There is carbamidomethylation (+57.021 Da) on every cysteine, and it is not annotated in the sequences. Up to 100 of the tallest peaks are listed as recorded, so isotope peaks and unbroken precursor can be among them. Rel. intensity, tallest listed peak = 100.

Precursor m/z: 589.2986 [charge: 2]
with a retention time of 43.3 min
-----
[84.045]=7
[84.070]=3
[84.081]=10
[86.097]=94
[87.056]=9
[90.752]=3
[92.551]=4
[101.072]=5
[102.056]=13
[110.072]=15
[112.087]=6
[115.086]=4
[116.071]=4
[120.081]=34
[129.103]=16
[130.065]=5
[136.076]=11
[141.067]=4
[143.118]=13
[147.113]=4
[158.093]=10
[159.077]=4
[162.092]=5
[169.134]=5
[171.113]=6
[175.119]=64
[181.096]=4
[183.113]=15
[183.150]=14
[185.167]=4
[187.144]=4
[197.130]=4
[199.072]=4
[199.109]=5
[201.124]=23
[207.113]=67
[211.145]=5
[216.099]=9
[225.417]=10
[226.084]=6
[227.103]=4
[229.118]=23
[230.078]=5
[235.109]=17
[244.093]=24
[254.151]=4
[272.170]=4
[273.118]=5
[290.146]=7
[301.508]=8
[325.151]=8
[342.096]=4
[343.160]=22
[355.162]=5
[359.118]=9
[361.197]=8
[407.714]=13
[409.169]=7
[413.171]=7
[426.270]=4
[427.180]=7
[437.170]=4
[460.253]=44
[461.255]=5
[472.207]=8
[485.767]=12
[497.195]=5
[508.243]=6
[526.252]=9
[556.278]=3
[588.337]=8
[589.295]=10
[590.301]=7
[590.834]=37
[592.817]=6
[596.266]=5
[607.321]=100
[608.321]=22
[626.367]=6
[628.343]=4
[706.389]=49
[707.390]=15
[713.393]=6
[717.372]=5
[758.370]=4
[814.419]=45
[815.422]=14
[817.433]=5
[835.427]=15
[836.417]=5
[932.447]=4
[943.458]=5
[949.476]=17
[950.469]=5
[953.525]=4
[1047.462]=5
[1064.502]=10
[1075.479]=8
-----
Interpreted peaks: 175.12 (y1+ +R), 290.15 (y2+ +D), 460.25 (y4+ +GL), 607.32 (y5+ +F), 706.39 (y6+ +V), 835.43 (y7+ +E), 949.48 (y8+ +N), 1064.50 (y9+ +D), 229.12 (b2+ +LD), 343.16 (b3+ +N), 472.21 (b4+ +E), 158.09 (y1-NH3+), 273.12 (y2-NH3+), 932.45 (y8-NH3+), 325.15 (b3-H2O+), 201.12 (a2+), 589.30 (parent++), 143.12 (internal GL-CO), 171.11 (internal GL), 216.10 (internal NE-CO), 226.08 (internal NE-H2O), 230.08 (internal DN), 244.09 (internal NE), 359.12 (internal DNE), 84.05 (E-H2O immonium), 86.10 (L/I immonium), 87.06 (N immonium), 102.06 (E immonium), 112.09 (R-NH3 immonium), 120.08 (F immonium), 461.26 (y4+ iso1), 608.32 (y5+ iso1), 707.39 (y6+ iso1)
Assignment: LDNEVFGLDR
Est. probability: 0.99
Modified residues: none | Calculated mass: 1176.5775 Da | Mass error: +4.4 ppm | Cleavages seen: 8 of 9 | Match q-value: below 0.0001 | Precursor neutral mass: 1176.583 Da | Residues whose order the peaks leave open: G7-L8

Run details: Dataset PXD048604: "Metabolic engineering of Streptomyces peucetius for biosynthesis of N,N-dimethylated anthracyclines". Origin (species): Streptomyces peucetius subsp. caesius. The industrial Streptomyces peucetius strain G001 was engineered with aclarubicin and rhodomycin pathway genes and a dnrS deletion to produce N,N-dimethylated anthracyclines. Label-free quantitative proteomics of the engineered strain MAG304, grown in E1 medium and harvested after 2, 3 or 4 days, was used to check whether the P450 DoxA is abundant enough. Digested with trypsin. Mass spectrometer Q Exactive HF, fragmentation HCD.